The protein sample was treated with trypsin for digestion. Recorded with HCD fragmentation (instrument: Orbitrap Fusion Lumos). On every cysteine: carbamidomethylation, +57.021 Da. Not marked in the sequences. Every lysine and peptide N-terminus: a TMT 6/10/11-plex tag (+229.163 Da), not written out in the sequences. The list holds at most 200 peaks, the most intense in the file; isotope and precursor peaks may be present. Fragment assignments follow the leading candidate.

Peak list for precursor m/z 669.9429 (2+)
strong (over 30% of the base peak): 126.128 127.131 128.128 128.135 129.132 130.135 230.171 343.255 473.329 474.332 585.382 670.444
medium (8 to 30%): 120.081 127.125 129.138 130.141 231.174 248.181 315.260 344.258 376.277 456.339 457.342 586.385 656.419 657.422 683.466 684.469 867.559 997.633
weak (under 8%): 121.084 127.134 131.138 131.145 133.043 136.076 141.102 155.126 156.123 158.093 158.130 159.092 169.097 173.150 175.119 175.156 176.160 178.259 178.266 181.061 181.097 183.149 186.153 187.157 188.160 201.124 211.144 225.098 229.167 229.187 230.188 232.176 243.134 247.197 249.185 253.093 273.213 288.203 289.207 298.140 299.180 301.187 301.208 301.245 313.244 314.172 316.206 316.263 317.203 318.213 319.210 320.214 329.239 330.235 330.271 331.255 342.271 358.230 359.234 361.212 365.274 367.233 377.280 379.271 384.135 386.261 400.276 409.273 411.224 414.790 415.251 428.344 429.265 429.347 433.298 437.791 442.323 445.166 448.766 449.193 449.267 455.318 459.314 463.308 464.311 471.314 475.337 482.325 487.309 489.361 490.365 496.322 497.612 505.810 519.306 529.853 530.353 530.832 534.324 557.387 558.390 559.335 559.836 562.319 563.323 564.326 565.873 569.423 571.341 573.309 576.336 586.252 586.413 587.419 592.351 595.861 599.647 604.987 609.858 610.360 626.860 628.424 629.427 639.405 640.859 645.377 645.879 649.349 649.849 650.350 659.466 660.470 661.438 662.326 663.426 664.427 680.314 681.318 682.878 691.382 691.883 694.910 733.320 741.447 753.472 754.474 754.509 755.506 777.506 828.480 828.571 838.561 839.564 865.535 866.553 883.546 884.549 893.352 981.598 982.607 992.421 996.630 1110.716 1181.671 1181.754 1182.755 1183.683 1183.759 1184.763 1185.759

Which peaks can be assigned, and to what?
376.277: y1; 473.329: y2; 586.413: y3; 683.466: y4; 754.509: y5; 883.546: y6; 996.630: y7; 343.255: b1; 456.339: b2; 585.382: b3; 656.419: b4; 753.472: b5; 866.553: b6; 455.318: y2-H2O; 865.535: y6-H2O; 315.260: a1; 428.344: a2; 557.387: a3; 628.424: a4; 838.561: a6; 141.102: int. AP-CO; 169.097: int. AP; 183.149: int. PI-CO; 211.144: int. PI; 243.134: int. IE; 298.140: int. EAP; 314.172: int. IEA; 411.224: int. IEAP; 230.171: cleaved tag; 126.128: reporter; 127.125: reporter; 127.131: reporter; 127.134: reporter; 128.128: reporter; 128.135: reporter; 129.132: reporter; 129.138: reporter; 130.135: reporter; 130.141: reporter; 131.138: reporter; 131.145: reporter; 231.174: cleaved tag M+1; 232.176: cleaved tag M+2; 316.263: a1 M+1; 344.258: b1 M+1; 377.280: y1 M+1; 429.347: a2 M+1; 457.342: b2 M+1; 474.332: y2 M+1; 475.337: y2 M+2; 558.390: a3 M+1; 586.385: b3 M+1; 657.422: b4 M+1; 754.474: b5 M+1

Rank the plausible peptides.
* IIEAPIPK, near certain, 99%